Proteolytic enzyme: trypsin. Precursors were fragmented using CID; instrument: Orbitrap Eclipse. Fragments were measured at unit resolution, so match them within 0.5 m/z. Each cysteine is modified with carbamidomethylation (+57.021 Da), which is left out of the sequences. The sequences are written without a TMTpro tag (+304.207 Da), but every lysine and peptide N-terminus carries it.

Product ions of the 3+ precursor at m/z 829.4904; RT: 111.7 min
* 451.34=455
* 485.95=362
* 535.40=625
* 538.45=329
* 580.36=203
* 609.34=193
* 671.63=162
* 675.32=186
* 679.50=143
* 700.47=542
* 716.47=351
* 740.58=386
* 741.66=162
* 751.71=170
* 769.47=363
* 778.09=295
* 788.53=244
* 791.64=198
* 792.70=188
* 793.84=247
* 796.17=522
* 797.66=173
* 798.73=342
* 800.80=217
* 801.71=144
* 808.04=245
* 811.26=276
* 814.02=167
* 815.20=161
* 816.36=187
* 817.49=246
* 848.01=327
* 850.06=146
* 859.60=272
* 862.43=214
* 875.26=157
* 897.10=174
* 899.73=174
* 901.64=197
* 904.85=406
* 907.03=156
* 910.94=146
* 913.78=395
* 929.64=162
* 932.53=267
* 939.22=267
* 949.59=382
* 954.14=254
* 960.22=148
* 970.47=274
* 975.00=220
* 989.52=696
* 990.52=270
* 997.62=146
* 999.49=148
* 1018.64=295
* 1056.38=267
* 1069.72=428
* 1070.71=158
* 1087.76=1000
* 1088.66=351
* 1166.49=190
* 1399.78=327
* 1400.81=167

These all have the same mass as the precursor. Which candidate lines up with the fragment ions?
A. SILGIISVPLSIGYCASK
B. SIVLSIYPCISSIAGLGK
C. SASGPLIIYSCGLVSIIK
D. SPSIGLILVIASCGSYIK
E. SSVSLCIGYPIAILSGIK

A (SILGIISVPLSIGYCASK). Compare the matched b and y ions: 14 for A, 3 for B, 2 for C, 5 for D and 2 for E.

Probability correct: 99%
Peak identities: 451.34: y1 | 538.45: y2 | 609.34: y3 | 769.47: y4 | 932.53: y5 | 989.52: y6 | 1399.78: y10 | 700.47: y10 2+ | 850.06: y13 2+ | 675.32: b4 | 788.53: b5 | 901.64: b6 | 1087.76: b8 | 778.09: b13 2+ | 859.60: b14 2+ | 975.00: b16 2+ | 1018.64: b17 2+ | 1069.72: b8-H2O | 740.58: b12-H2O 2+ | 990.52: y6 isotope | 1070.71: b8-H2O isotope | 1088.66: b8 isotope | 1400.81: y10 isotope